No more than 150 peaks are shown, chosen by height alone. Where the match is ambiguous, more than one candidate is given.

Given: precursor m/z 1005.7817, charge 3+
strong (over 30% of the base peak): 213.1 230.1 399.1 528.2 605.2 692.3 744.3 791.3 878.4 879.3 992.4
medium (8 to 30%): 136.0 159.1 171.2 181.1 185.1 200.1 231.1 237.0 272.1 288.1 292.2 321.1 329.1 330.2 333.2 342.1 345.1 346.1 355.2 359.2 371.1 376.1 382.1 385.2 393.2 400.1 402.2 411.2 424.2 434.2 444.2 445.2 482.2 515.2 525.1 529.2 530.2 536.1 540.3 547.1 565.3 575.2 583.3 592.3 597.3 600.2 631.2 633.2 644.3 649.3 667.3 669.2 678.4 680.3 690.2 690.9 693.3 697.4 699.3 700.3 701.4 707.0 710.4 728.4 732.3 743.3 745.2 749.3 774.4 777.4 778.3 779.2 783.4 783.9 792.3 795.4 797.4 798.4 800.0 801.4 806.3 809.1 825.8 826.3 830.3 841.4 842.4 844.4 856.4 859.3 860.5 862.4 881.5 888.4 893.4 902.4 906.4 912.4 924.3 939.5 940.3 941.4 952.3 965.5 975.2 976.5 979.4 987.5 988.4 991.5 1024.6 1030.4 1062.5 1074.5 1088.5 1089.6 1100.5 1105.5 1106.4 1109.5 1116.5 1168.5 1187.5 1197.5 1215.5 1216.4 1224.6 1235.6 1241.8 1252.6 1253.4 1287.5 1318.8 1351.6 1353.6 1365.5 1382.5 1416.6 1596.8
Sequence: ETYQWSEPTNPDWEFNLSVSGNTGEK
How sure: 0.99
Lower-ranked matches: none found
Mods: none
Molecular formula: C133H187N33O48
Explained intensity: 19%
Backbone bonds with an ion: 10 of 25
Organism: Trichodesmium erythraeum
Measured neutral mass: 3014.323 Da
Fragment annotation:
878.4 → y9+
692.3 → y7+
791.3 → y8+
213.1 → b2-H2O+
605.2 → y6+
376.1 → b3-H2O+
924.3 → b7+
1105.5 → y11+
991.5 → y10+
434.2 → y4+
693.3 → y7+ iso1
136.0 → Y immonium
1252.6 → y12+
906.4 → b7-H2O+
159.1 → W immonium
690.2 → b5-H2O+
1235.6 → y12-NH3+
792.3 → y8+ iso1
333.2 → y3+

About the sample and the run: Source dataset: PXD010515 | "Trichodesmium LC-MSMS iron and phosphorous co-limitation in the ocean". Species of origin: Trichodesmium erythraeum IMS101. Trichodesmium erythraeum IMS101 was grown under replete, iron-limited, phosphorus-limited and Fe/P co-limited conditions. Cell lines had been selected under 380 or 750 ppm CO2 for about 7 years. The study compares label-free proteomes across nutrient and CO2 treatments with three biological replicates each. Experimental condition: strain: IMS101. Proteolytic enzyme: trypsin. Which instrument? Orbitrap Fusion. Low-resolution MS/MS; allow 0.5 m/z on fragment masses.